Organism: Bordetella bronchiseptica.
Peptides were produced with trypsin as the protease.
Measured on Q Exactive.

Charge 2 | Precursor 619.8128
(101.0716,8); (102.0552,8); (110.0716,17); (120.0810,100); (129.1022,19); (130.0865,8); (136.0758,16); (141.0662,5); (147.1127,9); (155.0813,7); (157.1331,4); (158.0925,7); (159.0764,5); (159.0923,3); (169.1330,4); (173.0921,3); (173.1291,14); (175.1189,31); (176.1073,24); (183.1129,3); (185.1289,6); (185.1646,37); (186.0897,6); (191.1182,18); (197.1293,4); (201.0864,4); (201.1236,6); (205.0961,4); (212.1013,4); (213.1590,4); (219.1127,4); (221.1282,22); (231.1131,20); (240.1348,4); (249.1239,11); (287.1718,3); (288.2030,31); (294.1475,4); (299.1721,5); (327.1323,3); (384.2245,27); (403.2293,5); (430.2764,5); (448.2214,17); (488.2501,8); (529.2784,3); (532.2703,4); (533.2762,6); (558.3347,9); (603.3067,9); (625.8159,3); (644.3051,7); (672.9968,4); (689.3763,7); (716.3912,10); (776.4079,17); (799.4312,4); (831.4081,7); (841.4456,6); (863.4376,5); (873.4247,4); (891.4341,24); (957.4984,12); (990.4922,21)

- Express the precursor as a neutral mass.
  1237.611 Da, from (m/z − 1.00728) × 2.

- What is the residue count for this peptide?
  Peptide length = 11 residues.

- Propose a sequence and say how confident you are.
  FTVDSMQAAIR
How sure: near certain
Not ruled out: -

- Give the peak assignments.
  120.08 is imm F, 288.20 is y2, 175.12 is y1, 384.22 is internal QAAI, 891.43 is y8, 221.13 is a2, 231.11 is b2-H2O, 776.41 is y7, 173.13 is internal TV-CO, 249.12 is b2, 558.33 is y5, 101.07 is imm Q, 689.38 is y6, 158.09 is y1-NH3, 185.13 is internal AI, 201.12 is internal TV, 430.28 is y4, 157.13 is internal AI-CO, 873.42 is y8-H2O, 183.11 is internal TV-H2O